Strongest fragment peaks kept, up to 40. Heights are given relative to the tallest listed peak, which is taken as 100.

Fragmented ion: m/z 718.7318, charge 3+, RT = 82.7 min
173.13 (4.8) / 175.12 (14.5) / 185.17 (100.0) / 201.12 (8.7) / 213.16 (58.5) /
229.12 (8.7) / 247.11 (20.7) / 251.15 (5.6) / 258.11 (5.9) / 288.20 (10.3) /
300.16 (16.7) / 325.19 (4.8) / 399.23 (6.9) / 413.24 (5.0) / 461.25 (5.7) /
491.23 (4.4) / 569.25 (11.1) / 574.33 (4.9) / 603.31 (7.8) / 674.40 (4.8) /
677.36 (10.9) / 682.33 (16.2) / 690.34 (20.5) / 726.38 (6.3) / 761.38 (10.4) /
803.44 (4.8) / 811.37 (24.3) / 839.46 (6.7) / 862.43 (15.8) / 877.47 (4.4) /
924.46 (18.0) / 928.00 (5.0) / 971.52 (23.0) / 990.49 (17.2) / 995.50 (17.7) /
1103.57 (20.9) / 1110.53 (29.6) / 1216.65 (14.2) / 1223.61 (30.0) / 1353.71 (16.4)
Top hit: VLSTSITVHLLQTASGEELR
How sure: confident
Calculated mass: 2153.1692 Da | Share of listed intensity explained: 59% | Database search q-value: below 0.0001 | Source protein: Thioesterase domain protein (MXAN_4394, Q1D456) | Location: 81-100 | Taxon: Myxococcus xanthus | Observed mass: 2153.174 Da | Residues whose order the peaks leave open: V1-L2, S5-V8, G16-E18
Fragment matches:
173.13 (4.8) int. LS-CO / 175.12 (14.5) y1 / 185.17 (100.0) a2 / 201.12 (8.7) int. LS / 213.16 (58.5) b2 /
229.12 (8.7) none / 247.11 (20.7) none / 251.15 (5.6) int. HL / 258.11 (5.9) none / 288.20 (10.3) y2 /
300.16 (16.7) none / 325.19 (4.8) none / 399.23 (6.9) none / 413.24 (5.0) none / 461.25 (5.7) none /
491.23 (4.4) none / 569.25 (11.1) none / 574.33 (4.9) none / 603.31 (7.8) y5 / 674.40 (4.8) none /
677.36 (10.9) y12++ / 682.33 (16.2) none / 690.34 (20.5) y6 / 726.38 (6.3) none / 761.38 (10.4) y7 /
803.44 (4.8) none / 811.37 (24.3) none / 839.46 (6.7) none / 862.43 (15.8) y8 / 877.47 (4.4) y16++ /
924.46 (18.0) none / 928.00 (5.0) y17++ / 971.52 (23.0) y18++ / 990.49 (17.2) y9 / 995.50 (17.7) none /
1103.57 (20.9) y10 / 1110.53 (29.6) none / 1216.65 (14.2) y11 / 1223.61 (30.0) none / 1353.71 (16.4) y12

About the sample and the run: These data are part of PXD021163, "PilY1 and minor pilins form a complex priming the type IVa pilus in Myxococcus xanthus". The sample material stems from Myxococcus xanthus DK 1622. The peptides come from proteins digested with trypsin. Spectrometer: Q Exactive.